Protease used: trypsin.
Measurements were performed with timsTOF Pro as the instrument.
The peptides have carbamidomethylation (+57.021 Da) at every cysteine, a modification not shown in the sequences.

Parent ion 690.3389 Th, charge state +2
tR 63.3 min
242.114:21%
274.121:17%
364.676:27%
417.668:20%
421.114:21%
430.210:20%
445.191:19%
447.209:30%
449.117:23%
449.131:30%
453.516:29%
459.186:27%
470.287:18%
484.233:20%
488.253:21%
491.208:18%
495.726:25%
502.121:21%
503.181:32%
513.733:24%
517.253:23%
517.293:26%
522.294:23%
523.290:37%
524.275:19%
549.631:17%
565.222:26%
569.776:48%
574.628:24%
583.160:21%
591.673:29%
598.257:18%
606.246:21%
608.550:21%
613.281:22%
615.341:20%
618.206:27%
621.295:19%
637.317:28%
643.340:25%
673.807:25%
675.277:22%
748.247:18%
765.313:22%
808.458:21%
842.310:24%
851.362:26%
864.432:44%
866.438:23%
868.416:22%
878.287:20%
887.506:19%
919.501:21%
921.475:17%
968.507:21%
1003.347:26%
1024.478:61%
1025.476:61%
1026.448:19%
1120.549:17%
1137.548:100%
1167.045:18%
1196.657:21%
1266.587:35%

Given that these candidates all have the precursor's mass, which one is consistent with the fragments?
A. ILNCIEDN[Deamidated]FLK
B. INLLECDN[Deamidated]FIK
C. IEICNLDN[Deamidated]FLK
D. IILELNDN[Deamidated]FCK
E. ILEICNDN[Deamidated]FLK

C fits best. b and y ions matched in the spectrum: 3 for A, 3 for B, 6 for C, 1 for D and 4 for E.

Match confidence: good
Peaks accounted for:
y4+	522.29
y5+	637.32
y7+	864.43
y8+	1024.48
y8+ isotope	1025.48
y9-NH3+	1120.55
y9+	1137.55
y10+	1266.59